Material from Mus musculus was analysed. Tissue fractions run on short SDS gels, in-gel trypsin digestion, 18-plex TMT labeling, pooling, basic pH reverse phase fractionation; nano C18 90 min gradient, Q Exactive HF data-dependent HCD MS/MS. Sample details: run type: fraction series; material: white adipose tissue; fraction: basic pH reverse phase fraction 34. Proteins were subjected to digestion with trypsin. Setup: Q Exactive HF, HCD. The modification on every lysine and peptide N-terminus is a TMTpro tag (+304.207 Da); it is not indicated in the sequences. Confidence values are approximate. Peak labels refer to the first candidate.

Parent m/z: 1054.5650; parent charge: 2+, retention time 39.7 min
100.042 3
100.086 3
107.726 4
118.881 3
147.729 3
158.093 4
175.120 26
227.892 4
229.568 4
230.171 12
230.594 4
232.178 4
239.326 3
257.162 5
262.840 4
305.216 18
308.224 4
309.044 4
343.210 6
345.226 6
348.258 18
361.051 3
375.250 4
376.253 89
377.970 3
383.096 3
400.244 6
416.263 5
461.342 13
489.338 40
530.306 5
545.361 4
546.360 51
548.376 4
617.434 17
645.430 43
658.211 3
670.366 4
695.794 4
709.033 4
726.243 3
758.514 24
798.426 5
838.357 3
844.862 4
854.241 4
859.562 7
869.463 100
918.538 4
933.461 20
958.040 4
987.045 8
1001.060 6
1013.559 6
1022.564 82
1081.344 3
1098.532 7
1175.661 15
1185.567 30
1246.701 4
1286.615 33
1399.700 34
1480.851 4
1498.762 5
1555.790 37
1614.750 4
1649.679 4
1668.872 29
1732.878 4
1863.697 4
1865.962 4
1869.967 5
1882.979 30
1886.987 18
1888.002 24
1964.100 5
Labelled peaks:
- y(1), 175.120
- y(3), 345.226
- y(4), 416.263
- y(5), 530.306
- y(9), 933.461
- y(18), 1732.878
- b(1), 376.253
- b(2), 489.338
- b(3), 546.360
- b(4), 645.430
- b(5), 758.514
- b(6), 859.562
- b(10), 1175.661
- b(11), 1246.701
- y(1)-NH3, 158.093
- y(2)-NH3, 257.162
- y(7)-CH4SO, 670.366
- y(8)-CH4SO, 798.426
- y(9)-CH4SO, 869.463
- y(12)-CH4SO, 1098.532
- y(13)-CH4SO, 1185.567
- y(14)-CH4SO, 1286.615
- y(15)-CH4SO, 1399.700
- y(16)-CH4SO, 1498.762
- y(17)-CH4SO, 1555.790
- y(18)-CH4SO, 1668.872
- a(1), 348.258
- a(2), 461.342
- a(4), 617.434
- p-CH4SO++, 1022.564
- whole tag, 305.216
Suggested sequence: AIGVLTSGGDAQGM(+15.99)NAAVR - near certain
Elemental formula: C81[13C]7H151N25[15N]2O30S
Theoretical neutral mass: 2107.1016 Da
Precursor error: +6.5 ppm
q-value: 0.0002
Observed mass: 2107.115 Da
Order not fixed by the main ion series: S7-D10, Q12-M14, A17-V18